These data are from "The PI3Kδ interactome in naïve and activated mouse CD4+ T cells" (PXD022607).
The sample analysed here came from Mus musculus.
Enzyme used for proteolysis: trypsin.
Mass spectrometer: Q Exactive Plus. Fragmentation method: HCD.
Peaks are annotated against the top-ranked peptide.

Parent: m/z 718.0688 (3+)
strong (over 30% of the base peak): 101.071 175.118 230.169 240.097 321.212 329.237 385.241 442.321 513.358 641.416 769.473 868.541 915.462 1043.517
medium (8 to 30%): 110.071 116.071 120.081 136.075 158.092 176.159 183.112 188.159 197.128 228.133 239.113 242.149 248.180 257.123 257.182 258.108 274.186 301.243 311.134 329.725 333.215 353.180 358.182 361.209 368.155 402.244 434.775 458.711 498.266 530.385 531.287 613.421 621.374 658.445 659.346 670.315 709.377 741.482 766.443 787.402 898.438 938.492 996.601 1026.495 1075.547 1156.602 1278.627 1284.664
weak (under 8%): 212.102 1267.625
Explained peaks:
175.12,y1
274.19,y2
402.24,y3
531.29,y4
659.35,y5
787.40,y6
915.46,y7
1043.52,y8
1156.60,y9
1284.66,y10
329.24,b1
442.32,b2
513.36,b3
641.42,b4
769.47,b5
868.54,b6
996.60,b7
158.09,y1-NH3
898.44,y7-NH3
1026.50,y8-NH3
1267.63,y10-NH3
301.24,a1
613.42,a4
741.48,a5
228.13,QV internal
240.10,QE-H2O internal
242.15,QL internal
257.12,QQ internal
258.11,QE internal
498.27,QLQQ internal
101.07,imm Q
230.17,cleaved tag
Best candidate: [TMT6plex]-VIAQQVQLQQQQEQVR - 0.99
Modifications: a TMT 6/10/11-plex tag on the N-terminus | Chemical formula: C89[13C]4H159N28[15N]O29 | Theoretical neutral mass: 2151.1963 Da | Intensity explained: 69% | Bond coverage: 15 of 15 | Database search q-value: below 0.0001 | Source protein: Activator protein 4 (Tfap4, Q9JIZ5) | Taxon: Mus musculus | Observed mass: 2151.185 Da